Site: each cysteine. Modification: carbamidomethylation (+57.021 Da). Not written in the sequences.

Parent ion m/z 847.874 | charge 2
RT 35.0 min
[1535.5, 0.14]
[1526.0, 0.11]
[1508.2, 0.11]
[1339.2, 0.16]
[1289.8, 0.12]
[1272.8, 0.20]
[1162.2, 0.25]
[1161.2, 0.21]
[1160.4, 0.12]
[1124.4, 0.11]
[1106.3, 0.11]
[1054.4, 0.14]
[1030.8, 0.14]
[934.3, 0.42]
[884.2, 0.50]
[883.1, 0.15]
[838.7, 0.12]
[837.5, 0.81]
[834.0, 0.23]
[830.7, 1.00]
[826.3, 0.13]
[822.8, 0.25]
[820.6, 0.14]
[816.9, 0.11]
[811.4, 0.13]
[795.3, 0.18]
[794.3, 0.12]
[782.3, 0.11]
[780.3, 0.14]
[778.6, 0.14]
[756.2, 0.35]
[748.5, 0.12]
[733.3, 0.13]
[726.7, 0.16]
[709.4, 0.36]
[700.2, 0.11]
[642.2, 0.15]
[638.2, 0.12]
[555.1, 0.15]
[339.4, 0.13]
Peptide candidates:
#1 NYQQNYQNSESGEK[Label:13C(6)] (99%)
Mods: a heavy SILAC label on K14
Matched intensity: 25%
Backbone bonds with an ion: 6 of 13
From protein: Y-box-binding protein 1 (Ybx1, P62960)
Organism: Mus musculus
Measured neutral mass: 1693.733 Da
Matched peaks:
  555.1 y5+
  642.2 y6+
  756.2 y7+
  884.2 y8+
  1161.2 y10+
  709.4 y12++
  811.4 b6+
  700.2 y12-H2O++
  794.3 b6-NH3+

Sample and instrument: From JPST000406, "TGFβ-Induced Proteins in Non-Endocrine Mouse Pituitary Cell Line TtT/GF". The biological source of the sample is Mus musculus. The sample: strain: TtT/GF; material: cultured cells; silac mix: vehicle (light) and TGFβ (heavy); fraction: fraction 5. Protein digestion was performed with trypsin. Data acquired on LTQ Orbitrap. Low-resolution MS/MS; allow 0.5 m/z on fragment masses.